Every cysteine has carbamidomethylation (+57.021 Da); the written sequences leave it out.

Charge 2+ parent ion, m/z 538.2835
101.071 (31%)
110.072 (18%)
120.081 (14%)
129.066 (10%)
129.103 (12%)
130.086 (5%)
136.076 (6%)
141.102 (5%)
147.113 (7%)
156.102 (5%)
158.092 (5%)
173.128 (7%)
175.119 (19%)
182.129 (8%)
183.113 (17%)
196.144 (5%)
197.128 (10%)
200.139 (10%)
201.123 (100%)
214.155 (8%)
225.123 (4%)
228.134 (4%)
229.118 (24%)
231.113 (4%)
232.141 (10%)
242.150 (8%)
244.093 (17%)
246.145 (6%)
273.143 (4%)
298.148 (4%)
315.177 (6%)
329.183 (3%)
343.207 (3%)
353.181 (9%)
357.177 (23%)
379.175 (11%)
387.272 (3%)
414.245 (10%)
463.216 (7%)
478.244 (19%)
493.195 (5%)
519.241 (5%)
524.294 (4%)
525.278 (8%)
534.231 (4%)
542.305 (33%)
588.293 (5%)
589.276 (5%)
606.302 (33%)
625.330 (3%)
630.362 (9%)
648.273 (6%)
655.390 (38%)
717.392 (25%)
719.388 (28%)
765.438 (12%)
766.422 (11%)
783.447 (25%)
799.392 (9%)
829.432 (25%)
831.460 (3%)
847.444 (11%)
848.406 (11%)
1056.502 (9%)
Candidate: DIQIQVM[Oxidation]GR 0.99
Modifications: oxidation on M7 | Elemental formula: C44H78N14O15S | Calculated mass: 1074.5492 Da | Explained intensity: 54% | Measured neutral mass: 1074.552 Da
Marked peaks:
101.071,imm(Q)
158.092,y1-NH3
175.119,y1
201.123,a2
229.118,b2
231.113,y4-NH3^2
232.141,y2
315.177,y3-CH4SO
329.183,a3
357.177,b3
379.175,y3
414.245,y4-CH4SO
478.244,y4
542.305,y5-CH4SO
589.276,y5-NH3
606.302,y5
655.390,y6-CH4SO
719.388,y6
783.447,y7-CH4SO
847.444,y7

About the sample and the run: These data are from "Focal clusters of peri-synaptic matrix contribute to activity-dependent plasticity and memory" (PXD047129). The sample is from Mus musculus. Proteins were digested with trypsin. The instrument in this experiment was Q Exactive HF.